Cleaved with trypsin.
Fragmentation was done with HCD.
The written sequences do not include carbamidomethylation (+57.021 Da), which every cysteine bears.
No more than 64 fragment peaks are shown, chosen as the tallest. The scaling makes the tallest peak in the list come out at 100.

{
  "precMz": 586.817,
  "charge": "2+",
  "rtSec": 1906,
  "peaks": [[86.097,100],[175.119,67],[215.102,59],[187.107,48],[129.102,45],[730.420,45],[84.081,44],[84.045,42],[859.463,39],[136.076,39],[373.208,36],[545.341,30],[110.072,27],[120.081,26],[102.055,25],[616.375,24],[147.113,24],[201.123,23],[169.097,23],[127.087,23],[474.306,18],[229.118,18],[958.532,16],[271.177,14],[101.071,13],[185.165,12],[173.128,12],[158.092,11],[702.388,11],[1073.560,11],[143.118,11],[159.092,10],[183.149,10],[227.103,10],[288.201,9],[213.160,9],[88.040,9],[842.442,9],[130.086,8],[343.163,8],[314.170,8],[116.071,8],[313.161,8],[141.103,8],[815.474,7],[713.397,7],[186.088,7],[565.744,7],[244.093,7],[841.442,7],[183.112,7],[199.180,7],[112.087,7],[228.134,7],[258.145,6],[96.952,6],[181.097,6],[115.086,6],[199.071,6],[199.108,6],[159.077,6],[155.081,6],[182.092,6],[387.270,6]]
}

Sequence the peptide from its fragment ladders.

Precursor neutral mass is 1171.619 Da (m/z 586.817, charge state 2+).

Reading the y ions from the C-terminus, with water plus a proton (19.018) as the start:
y1 175.119: +156.101 = R
y2 288.201: +113.082 = L/I
y3 387.270: +99.069 = V
y4 474.306: +87.036 = S
y5 545.341: +71.035 = A
y6 616.375: +71.034 = A
y7 730.420: +114.045 = N
y8 859.463: +129.043 = E
y9 958.532: +99.069 = V
y10 1073.560: +115.028 = D
End of the y ladder to MH+: 99.07 = V

Series: b; read from: N-terminus; start: a proton (1.007):
b2 215.102: +214.095 = perhaps D + V (order unknown)
b3 314.170: +99.068 = V

The matched peptide is VDVENAASVIR, calculated mass 1171.620 Da. Caveat: nothing in these steps tells L from I.

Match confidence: high
Marked peaks: 86.097 imm L/I | 175.119 y1 | 215.102 b2 | 187.107 a2 | 730.420 y7 | 84.045 imm E-H2O | 859.463 y8 | 545.341 y5 | 102.055 imm E | 616.375 y6 | 201.123 internal VE-CO | 474.306 y4 | 229.118 internal VE | 958.532 y9 | 271.177 y2-NH3 | 185.165 internal VI-CO | 158.092 y1-NH3 | 1073.560 y10 | 288.201 y2 | 213.160 internal VI | 88.040 imm D | 842.442 y8-NH3 | 343.163 internal VEN | 314.170 b3 | 713.397 y7-NH3 | 186.088 internal NA | 244.093 internal EN | 841.442 y8-H2O | 112.087 imm R-NH3 | 258.145 internal ASV | 159.077 internal AS | 387.270 y3